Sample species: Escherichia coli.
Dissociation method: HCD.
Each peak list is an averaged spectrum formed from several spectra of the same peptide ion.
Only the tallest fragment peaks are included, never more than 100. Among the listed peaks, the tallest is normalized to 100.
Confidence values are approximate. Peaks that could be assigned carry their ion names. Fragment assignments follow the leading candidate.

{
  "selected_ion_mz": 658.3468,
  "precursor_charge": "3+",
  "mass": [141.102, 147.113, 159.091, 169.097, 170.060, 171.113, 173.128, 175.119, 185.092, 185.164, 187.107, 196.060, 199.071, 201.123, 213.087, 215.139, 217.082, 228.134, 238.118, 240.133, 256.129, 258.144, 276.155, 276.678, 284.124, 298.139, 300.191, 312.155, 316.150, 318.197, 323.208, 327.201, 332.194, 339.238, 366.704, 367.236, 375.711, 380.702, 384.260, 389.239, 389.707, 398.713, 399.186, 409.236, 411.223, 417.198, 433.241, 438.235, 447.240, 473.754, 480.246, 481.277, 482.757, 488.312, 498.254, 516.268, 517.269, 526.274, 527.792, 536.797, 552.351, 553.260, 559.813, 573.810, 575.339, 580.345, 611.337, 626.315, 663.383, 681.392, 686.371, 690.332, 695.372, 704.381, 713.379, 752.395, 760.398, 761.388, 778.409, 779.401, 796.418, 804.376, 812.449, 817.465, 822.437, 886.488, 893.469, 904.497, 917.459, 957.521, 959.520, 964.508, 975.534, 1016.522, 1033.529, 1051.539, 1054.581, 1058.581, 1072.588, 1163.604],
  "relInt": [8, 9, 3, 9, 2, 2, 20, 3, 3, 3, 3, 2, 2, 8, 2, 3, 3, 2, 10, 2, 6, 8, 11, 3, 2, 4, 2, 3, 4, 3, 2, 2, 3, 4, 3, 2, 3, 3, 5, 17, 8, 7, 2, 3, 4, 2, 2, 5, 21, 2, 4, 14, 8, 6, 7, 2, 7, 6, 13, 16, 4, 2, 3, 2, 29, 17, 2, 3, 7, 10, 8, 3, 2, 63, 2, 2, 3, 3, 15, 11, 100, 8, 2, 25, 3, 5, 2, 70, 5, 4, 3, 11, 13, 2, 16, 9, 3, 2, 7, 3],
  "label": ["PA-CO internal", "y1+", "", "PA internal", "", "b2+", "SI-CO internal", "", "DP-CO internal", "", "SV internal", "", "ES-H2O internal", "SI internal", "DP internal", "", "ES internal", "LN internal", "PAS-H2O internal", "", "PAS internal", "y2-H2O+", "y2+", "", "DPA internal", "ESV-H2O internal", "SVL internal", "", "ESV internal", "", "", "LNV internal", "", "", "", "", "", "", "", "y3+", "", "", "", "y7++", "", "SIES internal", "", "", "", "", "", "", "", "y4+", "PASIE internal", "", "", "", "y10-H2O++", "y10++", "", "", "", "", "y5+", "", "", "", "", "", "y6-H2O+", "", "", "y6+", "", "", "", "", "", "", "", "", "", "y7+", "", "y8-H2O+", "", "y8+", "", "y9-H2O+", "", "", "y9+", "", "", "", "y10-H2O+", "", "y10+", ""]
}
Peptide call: GLMLNVT[+57.0215]DPASIESVLEK
Reliability: firm
Modifications: carbamidomethylation on T7
Calculated monoisotopic mass: 1972.0187 Da
Bond coverage: 11 of 17
Protein: 3-oxoacyl-[acyl-carrier-protein] reductase FabG (fabG, P0AEK2)
Protein's organism: Escherichia coli
Residues the ladder does not order: G1-L2, M3-D8